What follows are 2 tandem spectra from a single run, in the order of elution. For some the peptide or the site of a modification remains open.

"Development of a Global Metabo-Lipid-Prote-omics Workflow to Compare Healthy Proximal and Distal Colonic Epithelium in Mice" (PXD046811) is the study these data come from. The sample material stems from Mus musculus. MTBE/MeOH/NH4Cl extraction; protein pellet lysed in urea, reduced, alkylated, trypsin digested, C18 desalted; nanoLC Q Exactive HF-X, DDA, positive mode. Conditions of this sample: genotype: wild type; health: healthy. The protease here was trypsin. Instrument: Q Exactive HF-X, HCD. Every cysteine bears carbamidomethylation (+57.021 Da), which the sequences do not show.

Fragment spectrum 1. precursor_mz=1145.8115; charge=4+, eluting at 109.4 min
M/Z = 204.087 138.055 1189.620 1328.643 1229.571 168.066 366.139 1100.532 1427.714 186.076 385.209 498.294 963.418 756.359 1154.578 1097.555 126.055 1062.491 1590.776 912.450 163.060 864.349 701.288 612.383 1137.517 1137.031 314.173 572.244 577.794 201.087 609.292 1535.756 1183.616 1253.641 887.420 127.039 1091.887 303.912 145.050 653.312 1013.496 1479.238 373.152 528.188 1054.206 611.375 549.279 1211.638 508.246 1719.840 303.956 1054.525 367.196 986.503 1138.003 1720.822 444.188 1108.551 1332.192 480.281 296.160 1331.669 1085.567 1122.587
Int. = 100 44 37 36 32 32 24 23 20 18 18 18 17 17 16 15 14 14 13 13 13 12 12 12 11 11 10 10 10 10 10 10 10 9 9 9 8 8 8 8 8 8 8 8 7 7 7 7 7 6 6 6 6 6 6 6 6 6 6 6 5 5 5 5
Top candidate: not identified

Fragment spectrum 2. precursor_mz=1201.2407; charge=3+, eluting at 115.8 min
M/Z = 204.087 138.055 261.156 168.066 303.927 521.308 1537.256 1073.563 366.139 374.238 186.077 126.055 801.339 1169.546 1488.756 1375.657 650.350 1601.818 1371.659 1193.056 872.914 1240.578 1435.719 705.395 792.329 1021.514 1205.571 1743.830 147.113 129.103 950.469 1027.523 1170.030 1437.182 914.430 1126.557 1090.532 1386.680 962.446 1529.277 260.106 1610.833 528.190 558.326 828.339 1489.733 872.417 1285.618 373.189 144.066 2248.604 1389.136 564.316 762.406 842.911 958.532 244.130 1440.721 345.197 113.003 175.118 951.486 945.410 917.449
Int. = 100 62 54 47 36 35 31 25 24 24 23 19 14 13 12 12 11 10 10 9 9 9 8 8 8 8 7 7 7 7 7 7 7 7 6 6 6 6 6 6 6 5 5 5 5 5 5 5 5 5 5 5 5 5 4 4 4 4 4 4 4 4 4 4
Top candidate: TKTQVFGPVDPTVN(+730.26)TTYAFFNTFFK isolated at M+1
Certainty: 90%
Lower-ranked matches: none
Bond coverage: 10 of 24
Annotated peaks: y1-H2O = 129.103, oxonium HexNAc fragment = 138.055, oxonium HexNAc fragment = 144.066, y1 = 147.113, oxonium HexNAc-2H2O = 168.066, oxonium HexNAc-H2O = 186.077, oxonium HexNAc = 204.087, oxonium HexHexNAc = 366.139, oxonium Hex2HexNAc = 528.190, b5 = 558.326, b6 = 705.395, b7 = 762.406, y7 = 950.469, b9 = 958.532, y8 = 1021.514, b10 = 1073.563, y10 = 1285.618, y11 = 1386.680, Y0++ = 1435.719, Y1++ = 1537.256